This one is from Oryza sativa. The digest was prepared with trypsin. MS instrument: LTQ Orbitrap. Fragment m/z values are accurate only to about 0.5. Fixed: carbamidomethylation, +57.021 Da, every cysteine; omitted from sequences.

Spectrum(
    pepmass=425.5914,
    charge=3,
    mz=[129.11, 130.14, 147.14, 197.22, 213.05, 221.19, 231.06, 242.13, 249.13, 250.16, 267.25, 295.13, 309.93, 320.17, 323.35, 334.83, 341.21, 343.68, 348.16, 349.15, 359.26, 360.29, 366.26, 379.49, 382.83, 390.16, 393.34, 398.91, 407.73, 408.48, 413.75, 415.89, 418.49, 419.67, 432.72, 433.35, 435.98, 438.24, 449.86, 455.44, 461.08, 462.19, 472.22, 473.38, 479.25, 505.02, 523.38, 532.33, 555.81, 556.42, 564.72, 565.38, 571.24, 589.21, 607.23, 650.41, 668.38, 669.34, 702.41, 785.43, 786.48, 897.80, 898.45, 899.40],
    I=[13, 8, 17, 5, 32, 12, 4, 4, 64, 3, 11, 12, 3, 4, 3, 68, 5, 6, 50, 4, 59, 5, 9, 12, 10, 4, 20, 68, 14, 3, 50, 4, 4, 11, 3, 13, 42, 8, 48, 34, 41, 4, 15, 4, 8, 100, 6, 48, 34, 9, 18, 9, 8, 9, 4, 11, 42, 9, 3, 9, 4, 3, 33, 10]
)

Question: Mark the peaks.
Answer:
129.11	y1-H2O
147.14	y1
249.13	b2-H2O
267.25	b2
295.13	b5-H2O++
334.83	y6++
341.21	y3-H2O
348.16	b3-H2O
359.26	y3
360.29	y3 13C
366.26	b3
382.83	y10+++
393.34	b7-H2O++
398.91	y7++
419.67	prec-H2O+++
449.86	b8-H2O++
455.44	y8++
472.22	y4
473.38	y4 13C
479.25	b4
505.02	y9++
571.24	y5
607.23	b5
650.41	y6-H2O
668.38	y6
669.34	y6 13C
785.43	b7-H2O

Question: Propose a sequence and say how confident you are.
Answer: EHVIKPVIPDK
How sure: confident
Other candidates: none found

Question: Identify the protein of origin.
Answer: S-adenosylmethionine synthase 2 (SAM2, P93438), residues 214 to 224; the same sequence is also encoded elsewhere (other genes: 1).

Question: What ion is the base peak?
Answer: The ion observed at m/z 505.02 is y9++. It represents the last 9 residues (VIKPVIPDK), charge 2+.

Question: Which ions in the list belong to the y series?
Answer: y1, y3, y4, y5, y6, y7, y8, y9 and y10.

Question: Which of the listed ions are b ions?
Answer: b2, b3, b4 and b5.